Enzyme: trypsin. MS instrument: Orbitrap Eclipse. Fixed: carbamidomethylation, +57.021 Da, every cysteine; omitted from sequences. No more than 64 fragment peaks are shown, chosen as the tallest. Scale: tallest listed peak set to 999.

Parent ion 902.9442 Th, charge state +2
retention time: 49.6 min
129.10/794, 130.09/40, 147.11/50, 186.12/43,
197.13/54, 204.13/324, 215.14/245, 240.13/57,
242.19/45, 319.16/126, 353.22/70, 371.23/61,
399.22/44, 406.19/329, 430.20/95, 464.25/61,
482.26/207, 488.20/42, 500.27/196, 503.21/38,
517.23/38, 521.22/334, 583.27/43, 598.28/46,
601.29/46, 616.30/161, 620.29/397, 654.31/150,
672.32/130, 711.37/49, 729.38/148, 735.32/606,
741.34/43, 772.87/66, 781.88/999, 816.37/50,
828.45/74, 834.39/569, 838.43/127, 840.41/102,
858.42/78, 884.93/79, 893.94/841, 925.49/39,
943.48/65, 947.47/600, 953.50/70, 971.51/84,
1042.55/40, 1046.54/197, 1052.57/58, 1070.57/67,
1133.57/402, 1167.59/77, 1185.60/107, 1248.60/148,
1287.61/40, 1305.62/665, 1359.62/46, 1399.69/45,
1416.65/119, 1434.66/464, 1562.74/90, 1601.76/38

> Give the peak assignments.
y1-H2O 129.10, y1-NH3 130.09, y1 147.11, y2-H2O 186.12, y2 204.13, a2 215.14, internal IK 242.19, y3 319.16, b3-H2O 353.22, b3 371.23, y4 406.19, internal KEGD 430.20, b4-H2O 482.26, b4 500.27, y5-H2O 503.21, y5 521.22, y6 620.29, b6-H2O 654.31, b6 672.32, y7 735.32, b7-H2O 741.34, y15-H2O^2 772.87, y15^2 781.88, y8-H2O 816.37, y8 834.39, y16^2 838.43, b8-H2O 840.41, b8 858.42, prec-H2O^2 893.94, y9 947.47, b9-H2O 953.50, b9 971.51, y10 1046.54, b10-H2O 1052.57, b10 1070.57, y11 1133.57, b11-H2O 1167.59, b11 1185.60, y12 1248.60, y13-H2O 1287.61, y13 1305.62, b13 1399.69, y14-H2O 1416.65, y14 1434.66, y15 1562.74, b15 1601.76

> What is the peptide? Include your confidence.
EIKEGDSVIVDVDSDGK [confident]

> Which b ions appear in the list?
b3, b4, b6, b8, b9, b10, b11, b13 and b15.

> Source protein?
Chaperone protein ClpC, chloroplastic (P35100, Pisum sativum), residues 886 to 902 (not unique: other genes encoding it, 1).

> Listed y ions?
y1, y2, y3, y4, y5, y6, y7, y8, y9, y10, y11, y12, y13, y14, y15 and y16.

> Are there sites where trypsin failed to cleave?
Missed cleavage count: 1; located after K3.